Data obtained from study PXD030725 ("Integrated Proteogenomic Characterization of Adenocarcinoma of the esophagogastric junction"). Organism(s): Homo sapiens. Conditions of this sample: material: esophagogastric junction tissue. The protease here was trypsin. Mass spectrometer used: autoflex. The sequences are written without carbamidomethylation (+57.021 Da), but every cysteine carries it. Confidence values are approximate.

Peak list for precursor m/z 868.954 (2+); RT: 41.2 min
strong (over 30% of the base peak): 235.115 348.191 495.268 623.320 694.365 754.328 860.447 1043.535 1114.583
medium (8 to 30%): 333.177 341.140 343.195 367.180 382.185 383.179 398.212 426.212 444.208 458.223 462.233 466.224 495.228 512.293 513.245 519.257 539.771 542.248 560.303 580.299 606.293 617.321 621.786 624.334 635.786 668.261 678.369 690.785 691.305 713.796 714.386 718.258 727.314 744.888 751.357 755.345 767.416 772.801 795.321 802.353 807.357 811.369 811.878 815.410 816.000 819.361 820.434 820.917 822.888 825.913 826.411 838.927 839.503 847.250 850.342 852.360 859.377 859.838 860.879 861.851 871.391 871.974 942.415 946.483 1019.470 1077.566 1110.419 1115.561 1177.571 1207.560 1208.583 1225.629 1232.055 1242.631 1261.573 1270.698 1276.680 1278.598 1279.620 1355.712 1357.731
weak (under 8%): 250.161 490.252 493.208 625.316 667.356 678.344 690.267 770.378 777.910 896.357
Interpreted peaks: y3 at 333.18; y5 at 560.30; y9 at 946.48; y10 at 1043.54; y11 at 1114.58; y12 at 1242.63; y13 at 1355.71; y13²⁺ at 678.37; y15²⁺ at 820.43; b2 at 235.12; b3 at 382.19; b4 at 495.27; b5 at 623.32; b6 at 694.37; b12 at 1276.68; y4-NH3 at 444.21; y12-NH3 at 1225.63; b5-NH3 at 606.29; b11-H2O²⁺ at 580.30; precursor-NH3²⁺ at 860.45; int. TVQE at 458.22
Proposed peptide: PHFLQAPGDLTVQEGK
Probability correct: 0.99
Modified residues: none | Chemical formula: C78H121N21O24 | Monoisotopic mass: 1735.8893 Da | Explained intensity: 39% | Bonds covered: 10 of 15 | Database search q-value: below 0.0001 | Measured neutral mass: 1735.893 Da